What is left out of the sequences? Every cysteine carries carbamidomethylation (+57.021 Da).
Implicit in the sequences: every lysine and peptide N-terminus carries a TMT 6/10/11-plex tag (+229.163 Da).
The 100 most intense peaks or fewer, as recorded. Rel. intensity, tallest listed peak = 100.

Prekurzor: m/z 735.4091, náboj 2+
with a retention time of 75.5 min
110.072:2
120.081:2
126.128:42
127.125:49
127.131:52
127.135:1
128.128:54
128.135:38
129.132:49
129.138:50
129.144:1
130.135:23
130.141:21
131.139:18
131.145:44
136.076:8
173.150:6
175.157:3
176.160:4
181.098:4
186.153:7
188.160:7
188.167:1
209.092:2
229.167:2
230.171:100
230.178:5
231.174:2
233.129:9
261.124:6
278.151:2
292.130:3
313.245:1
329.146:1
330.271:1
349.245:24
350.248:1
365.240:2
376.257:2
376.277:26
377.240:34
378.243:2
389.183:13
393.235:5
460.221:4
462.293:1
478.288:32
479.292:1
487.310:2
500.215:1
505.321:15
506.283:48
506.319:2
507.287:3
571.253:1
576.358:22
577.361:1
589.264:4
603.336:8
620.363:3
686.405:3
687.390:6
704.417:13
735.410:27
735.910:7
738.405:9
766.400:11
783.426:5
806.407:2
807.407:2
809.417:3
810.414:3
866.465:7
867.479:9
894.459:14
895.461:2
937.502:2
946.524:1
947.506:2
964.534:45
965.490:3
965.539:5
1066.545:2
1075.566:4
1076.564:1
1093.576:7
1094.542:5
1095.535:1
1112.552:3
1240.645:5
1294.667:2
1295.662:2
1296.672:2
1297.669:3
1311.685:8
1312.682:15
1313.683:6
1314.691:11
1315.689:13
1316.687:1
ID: FEPYQAEK
Confidence: 99%
Also possible: n/a
Elemental formula: C63[13C]8H106N12[15N]2O19; Intensity explained: 87%; Bonds covered: 7 of 7; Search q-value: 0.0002; Source protein: Carboxyl-terminal protease (Dhaf_4427, B8FVN0); Protein positions: 267-274; Protein's organism: Desulfitobacterium hafniense; Measured neutral mass: 1468.804 Da; Stretches of unproven order: none
Fragment annotation:
- Imm-F, 120.081
- reporter, 126.128
- reporter, 127.125
- reporter, 127.131
- reporter, 127.135
- reporter, 128.128
- reporter, 128.135
- reporter, 129.132
- reporter, 129.138
- reporter, 129.144
- reporter, 130.135
- reporter, 130.141
- reporter, 131.139
- reporter, 131.145
- Imm-Y, 136.076
- intact tag, 230.171
- intact tag isotope, 231.174
- internal PY-28, 233.129
- internal PY, 261.124
- internal YQ, 292.130
- internal QAE, 329.146
- a1, 349.245
- a1 isotope, 350.248
- y1, 376.277
- b1, 377.240
- b1 isotope, 378.243
- internal PYQ, 389.183
- internal PYQA, 460.221
- a2, 478.288
- a2 isotope, 479.292
- y2-18, 487.310
- y2, 505.321
- b2, 506.283
- y2 isotope, 506.319
- b2 isotope, 507.287
- y3, 576.358
- y3 isotope, 577.361
- internal PYQAE, 589.264
- b3, 603.336
- y4-18, 686.405
- y4-17, 687.390
- y4, 704.417
- precursor^2+, 735.410
- precursor^2+ isotope, 735.910
- a4, 738.405
- b4, 766.400
- a5, 866.465
- y5, 867.479
- b5, 894.459
- b5 isotope, 895.461
- a6, 937.502
- y6-18, 946.524
- y6-17, 947.506
- y6, 964.534
- b6, 965.490
- y6 isotope, 965.539
- a7, 1066.545
- y7-18, 1075.566
- y7-18 isotope, 1076.564
- y7, 1093.576
- b7, 1094.542
- b7 isotope, 1095.535

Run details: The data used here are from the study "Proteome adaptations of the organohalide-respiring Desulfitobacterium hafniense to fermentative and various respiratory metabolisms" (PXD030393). Sample organism: Desulfitobacterium hafniense DCB-2. Conditions of this sample: strain: DCB-2; material: cells; extract: OFF-Gel peptide fraction; fraction: 02. Proteins were cut into peptides with trypsin. Peptides were fragmented with HCD and the spectra were recorded on Orbitrap Fusion Lumos.